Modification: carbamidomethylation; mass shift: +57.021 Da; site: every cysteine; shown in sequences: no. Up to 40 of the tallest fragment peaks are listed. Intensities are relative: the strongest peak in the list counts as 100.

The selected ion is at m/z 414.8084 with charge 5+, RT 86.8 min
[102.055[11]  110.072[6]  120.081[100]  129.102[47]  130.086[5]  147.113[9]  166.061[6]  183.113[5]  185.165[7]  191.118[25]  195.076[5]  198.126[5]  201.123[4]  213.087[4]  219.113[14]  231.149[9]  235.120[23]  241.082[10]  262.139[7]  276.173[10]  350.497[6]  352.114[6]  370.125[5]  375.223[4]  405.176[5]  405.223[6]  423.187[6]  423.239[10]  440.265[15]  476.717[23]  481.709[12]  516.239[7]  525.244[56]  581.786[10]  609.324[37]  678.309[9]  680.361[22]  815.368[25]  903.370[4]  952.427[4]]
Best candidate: KFFQEEVIPHHSEWEK
Assignment confidence: 99%
Modifications: none
Formula: C97H136N24O27
Calculated mass: 2069.0007 Da
Mass error: +2.4 ppm
Matched intensity: 62%
Organism: Homo sapiens
Order not shown by the fragments: K1-F2, Q4-V7, S12-E15
What each peak is: 120.081 -> immonium F, 525.244 -> y8++, 129.102 -> y1-H2O+, 815.368 -> y6+, 235.120 -> int PH, 476.717 -> y7++, 102.055 -> immonium E, 276.173 -> b2+, 581.786 -> y9++, 423.239 -> b3+, 678.309 -> y5+, 147.113 -> y1+, 516.239 -> y8-H2O++, 110.072 -> immonium H, 350.497 -> y8+++, 405.176 -> int FQE, 130.086 -> y1-NH3+, 952.427 -> y7+

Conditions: The material is from Homo sapiens. Sample details: material: prostate tissue, FFPE radical prostatectomy; extract: whole cell protein extract, FASP digest; method: super-SILAC spike-in, SAX fractionation, Q Exactive. The peptides result from digestion with trypsin. The fragmentation method was HCD.